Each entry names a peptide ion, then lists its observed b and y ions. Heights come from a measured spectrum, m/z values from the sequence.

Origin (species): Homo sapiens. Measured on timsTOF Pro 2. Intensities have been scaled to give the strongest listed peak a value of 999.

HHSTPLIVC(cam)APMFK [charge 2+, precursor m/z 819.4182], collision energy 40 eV
275.125 863 b2
294.181 726 y2
522.274 250 y4
593.312 250 y5
753.342 272 y6
786.426 500 b7
852.411 999 y7
1116.562 477 b10
1276.679 863 y11

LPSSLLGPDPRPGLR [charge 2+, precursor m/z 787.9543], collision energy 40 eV
298.176 494 b3
385.208 712 b4
442.277 482 y4
498.292 781 b5
611.376 299 b6
668.398 815 b7
695.431 999 y6
880.477 838 b9
964.532 126 y9
1077.616 299 y10
1133.631 379 b11
1400.790 264 b14

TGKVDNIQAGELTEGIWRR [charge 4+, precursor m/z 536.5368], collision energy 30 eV
331.220 591 y2
364.701 510 b7^2+
386.240 979 b4
459.251 856 y7^2+
501.267 469 b5
608.825 999 y10^2+
615.310 856 b6
644.344 856 y11^2+
687.405 897 y5
708.373 204 y12^2+
984.511 469 b10

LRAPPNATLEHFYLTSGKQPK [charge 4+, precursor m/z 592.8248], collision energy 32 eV
270.192 669 b2
279.174 621 y5^2+
325.193 281 b6^2+
341.230 630 b3
360.711 592 b7^2+
373.214 271 y7^2+
438.282 951 b4
535.335 97 b5
557.341 999 y5
600.828 126 b11^2+
644.373 659 y6
649.378 485 b6
653.351 407 y11^2+
674.362 708 b12^2+
720.415 349 b7
745.420 349 y7
755.894 252 b13^2+
821.463 213 b8
858.504 107 y8
1063.589 213 b10

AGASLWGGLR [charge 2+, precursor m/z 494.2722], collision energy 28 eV
200.103 89 b3
287.135 142 b4
288.203 63 y2
345.224 28 y3
400.219 81 b5
402.246 172 y4
586.298 63 b6
588.325 999 y5
701.409 192 y6
788.441 185 y7
859.478 89 y8
916.500 73 y9